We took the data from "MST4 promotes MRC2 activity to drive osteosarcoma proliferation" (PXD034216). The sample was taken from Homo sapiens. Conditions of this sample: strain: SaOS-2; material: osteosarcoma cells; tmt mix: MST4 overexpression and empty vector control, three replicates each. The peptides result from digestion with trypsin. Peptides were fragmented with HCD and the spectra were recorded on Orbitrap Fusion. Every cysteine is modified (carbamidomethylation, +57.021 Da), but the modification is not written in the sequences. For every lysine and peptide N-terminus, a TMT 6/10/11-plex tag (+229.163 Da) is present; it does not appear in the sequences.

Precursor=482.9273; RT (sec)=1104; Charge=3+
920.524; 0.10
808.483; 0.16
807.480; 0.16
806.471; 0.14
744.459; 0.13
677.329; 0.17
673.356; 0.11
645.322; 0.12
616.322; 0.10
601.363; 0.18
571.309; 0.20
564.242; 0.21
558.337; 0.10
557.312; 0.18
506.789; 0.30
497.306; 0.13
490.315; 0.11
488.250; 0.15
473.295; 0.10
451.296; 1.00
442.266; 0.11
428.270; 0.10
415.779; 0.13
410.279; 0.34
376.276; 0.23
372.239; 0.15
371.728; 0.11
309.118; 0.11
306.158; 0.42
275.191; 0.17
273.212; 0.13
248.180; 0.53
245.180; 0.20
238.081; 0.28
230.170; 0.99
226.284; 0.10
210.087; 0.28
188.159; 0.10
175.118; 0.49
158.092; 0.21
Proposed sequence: RQQQLEEMR
Estimated confidence: 0.99
Molecular formula: C56[13C]4H104N19[15N]O19S | Calculated mass: 1445.7612 Da | Precursor error: -0.8 ppm | Matched intensity: 36% | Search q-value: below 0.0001 | From protein: Afadin (AFDN, P55196) | Location: 1612-1620 | Residues the ladder does not order: R1-Q4
Fragment annotation: 230.170 tag ion; 175.118 y1+; 306.158 y2+; 506.789 b6++; 158.092 y1-NH3+; 564.242 y4+; 571.309 b7++; 677.329 y5+; 497.306 b2-NH3+; 442.266 b5++